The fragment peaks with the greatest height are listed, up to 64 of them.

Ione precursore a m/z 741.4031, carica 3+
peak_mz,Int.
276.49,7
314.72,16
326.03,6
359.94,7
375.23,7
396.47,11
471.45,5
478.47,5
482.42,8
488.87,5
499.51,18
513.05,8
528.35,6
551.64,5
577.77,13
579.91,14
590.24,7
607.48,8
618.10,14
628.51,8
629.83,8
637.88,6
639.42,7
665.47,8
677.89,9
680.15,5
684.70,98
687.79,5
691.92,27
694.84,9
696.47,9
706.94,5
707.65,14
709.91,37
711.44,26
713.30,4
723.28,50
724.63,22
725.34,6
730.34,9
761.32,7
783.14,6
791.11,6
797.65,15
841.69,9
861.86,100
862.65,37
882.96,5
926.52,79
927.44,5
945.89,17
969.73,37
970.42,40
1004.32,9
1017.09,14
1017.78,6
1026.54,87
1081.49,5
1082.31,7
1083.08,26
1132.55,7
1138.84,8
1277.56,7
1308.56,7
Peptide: AVLSEPVLTETHGFIDAPIGR
Assignment confidence: 0.99
Modified residues: none | Backbone bonds with an ion: 9 of 20 | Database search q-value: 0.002 | Precursor neutral mass: 2221.187 Da
Matched peaks: 314.72 -> y6^2, 513.05 -> y5, 618.10 -> y17^3, 628.51 -> y6, 639.42 -> b12^2, 684.70 -> y19^3, 696.47 -> b7, 707.65 -> y13^2, 861.86 -> y16^2, 926.52 -> y17^2, 970.42 -> y18^2, 1026.54 -> y19^2, 1277.56 -> b12

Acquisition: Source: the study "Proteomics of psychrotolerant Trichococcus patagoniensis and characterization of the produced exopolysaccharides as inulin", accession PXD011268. The sample derives from Trichococcus patagoniensis. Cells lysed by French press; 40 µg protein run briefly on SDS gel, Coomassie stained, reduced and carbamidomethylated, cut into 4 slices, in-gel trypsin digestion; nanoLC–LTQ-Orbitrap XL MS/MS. The sample: strain: DSM 18806T; material: cells; treatment: growth at 30 °C; extract: French press lysate, in-gel tryptic digest; fraction: gel slice c. Protease for the digest: trypsin. The method of fragmentation was CID. Low-resolution MS/MS; allow 0.5 m/z on fragment masses.